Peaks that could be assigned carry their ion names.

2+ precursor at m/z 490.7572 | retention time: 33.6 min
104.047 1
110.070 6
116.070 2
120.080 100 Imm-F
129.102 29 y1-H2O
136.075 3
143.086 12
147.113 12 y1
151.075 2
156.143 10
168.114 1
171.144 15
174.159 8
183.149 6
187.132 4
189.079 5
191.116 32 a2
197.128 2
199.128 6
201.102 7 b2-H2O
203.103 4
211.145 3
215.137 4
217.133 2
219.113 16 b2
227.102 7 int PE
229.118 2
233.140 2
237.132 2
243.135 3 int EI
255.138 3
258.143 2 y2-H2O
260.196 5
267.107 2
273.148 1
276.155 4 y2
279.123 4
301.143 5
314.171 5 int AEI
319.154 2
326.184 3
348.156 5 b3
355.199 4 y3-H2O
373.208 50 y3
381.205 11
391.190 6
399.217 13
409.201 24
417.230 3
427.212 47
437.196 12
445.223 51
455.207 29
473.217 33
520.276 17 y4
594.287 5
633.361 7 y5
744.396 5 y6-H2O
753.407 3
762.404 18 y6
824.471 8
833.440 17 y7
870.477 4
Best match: FAEIFPEK
How sure: high
Elemental formula: C48H69N9O13
Bonds covered: 7 of 7
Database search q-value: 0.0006
Neutral mass: 979.500 Da
Stretches of unproven order: none

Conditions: The protease used was trypsin.